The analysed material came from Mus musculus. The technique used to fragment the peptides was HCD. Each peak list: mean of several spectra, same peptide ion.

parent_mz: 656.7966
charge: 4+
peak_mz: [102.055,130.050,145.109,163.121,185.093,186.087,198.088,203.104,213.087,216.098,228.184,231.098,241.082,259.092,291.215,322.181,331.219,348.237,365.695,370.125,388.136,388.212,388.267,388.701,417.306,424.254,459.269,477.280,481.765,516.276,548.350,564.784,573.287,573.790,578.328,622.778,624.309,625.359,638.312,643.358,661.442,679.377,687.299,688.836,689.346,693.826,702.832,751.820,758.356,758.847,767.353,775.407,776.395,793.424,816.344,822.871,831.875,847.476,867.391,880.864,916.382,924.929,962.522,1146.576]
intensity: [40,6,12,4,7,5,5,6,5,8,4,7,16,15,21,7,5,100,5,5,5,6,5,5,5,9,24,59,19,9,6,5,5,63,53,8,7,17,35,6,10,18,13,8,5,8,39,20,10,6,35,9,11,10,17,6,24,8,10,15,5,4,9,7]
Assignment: [iTRAQ4plex]-K[iTRAQ4plex]MLGEDS[Phospho]DEEEEANTTEGK[iTRAQ4plex]
ID confidence: 99%
Monoisotopic mass: 2623.1574 Da
Share of listed intensity explained: 86%
Backbone bonds with an ion: 16 of 18
Ion assignments: 102.055 [immonium E] | 145.109 [intact tag] | 185.093 [internal TT-H2O] | 186.087 [internal AN] | 198.088 [internal NT-H2O] | 203.104 [internal TT] | 213.087 [internal TE-H2O] | 216.098 [internal NT] | 231.098 [internal TE] | 241.082 [internal EE-H2O] | 259.092 [internal EE] | 291.215 [y1] | 331.219 [b3²⁺] | 348.237 [y2] | 370.125 [internal EEE-H2O] | 388.136 [internal EEE] | 388.212 [y6-H2O²⁺] | 388.701 [y6-NH3²⁺] | 417.306 [b1] | 424.254 [b5²⁺] | 459.269 [y3-H2O] | 477.280 [y3] | 481.765 [b6²⁺] | 516.276 [b7-H3PO4²⁺] | 548.350 [b2] | 573.790 [b8-H3PO4²⁺] | 578.328 [y4] | 622.778 [b8²⁺] | 638.312 [b9-H3PO4²⁺] | 679.377 [y5] | 687.299 [b9²⁺] | 702.832 [b10-H3PO4²⁺] | 751.820 [b10²⁺] | 767.353 [b11-H3PO4²⁺] | 775.407 [y6-H2O] | 776.395 [y6-NH3] | 793.424 [y6] | 816.344 [b11²⁺] | 831.875 [b12-H3PO4²⁺] | 867.391 [b13-H3PO4²⁺] | 880.864 [b12²⁺] | 916.382 [b13²⁺] | 962.522 [b6] | 1146.576 [b8-H3PO4]